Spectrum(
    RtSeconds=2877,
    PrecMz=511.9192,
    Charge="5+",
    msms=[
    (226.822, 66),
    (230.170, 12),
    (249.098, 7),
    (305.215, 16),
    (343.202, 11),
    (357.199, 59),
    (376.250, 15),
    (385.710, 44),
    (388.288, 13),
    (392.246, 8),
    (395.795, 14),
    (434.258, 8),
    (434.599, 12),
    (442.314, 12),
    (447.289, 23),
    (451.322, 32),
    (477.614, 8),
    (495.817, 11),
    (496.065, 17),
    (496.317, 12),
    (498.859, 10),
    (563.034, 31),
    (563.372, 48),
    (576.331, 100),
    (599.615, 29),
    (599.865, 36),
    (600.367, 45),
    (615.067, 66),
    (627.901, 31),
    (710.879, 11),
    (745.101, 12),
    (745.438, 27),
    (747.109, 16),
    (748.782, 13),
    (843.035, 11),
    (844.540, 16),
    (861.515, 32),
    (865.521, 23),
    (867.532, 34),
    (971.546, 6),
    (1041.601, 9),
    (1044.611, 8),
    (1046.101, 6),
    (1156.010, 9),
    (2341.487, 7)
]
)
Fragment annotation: y1 +K(tmtpro) at 451.322 | y2^2+ +K(tmtpro) at 442.314 | y3^2+ +I at 498.859 | y4^2+ +E at 563.372 | y5^2+ +E at 627.901 | y6^3+ +K(tmtpro) at 563.034 | y8^3+ +GV at 615.067 | b1 +(tmtpro)-A at 376.250 | b2 +A at 447.289 | b3 +E at 576.331 | b4^2+ +H at 357.199 | b5^2+ +G at 385.710 | b7^3+ +VK(tmtpro) at 434.599 | b8^3+ +E at 477.614 | b11-NH3^2+ at 1044.611 | tag ion at 305.215
Candidates:
1. (tmtpro)-AAEHGVK(tmtpro)EEIK(tmtpro)K(tmtpro) [99%]
Modifications: a TMTpro tag on the N-terminus, a TMTpro tag on K7, a TMTpro tag on K11 and a TMTpro tag on K12; Formula: C90[13C]28H199N21[15N]8O31; Precursor mass error: +0.3 ppm; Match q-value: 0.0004; Protein match: succinate dehydrogenase (sdhA, Q6MRQ0); Observed mass: 2554.560 Da; Residues whose order the peaks leave open: none

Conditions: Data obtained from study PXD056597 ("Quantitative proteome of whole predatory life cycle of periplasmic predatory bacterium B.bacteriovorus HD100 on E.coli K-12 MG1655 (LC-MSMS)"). The sample was obtained from Bdellovibrio bacteriovorus HD100. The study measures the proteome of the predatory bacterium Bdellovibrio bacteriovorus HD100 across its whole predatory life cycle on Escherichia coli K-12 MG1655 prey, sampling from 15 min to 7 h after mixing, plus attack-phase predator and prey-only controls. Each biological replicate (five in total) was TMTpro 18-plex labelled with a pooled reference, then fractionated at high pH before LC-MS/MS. Sample conditions: strain: HD100 and K-12 MG1655; material: cell pellet; genotype: wild type; medium: Ca/HEPES buffer. The protease used was trypsin. The instrument in this experiment was Orbitrap Fusion Lumos.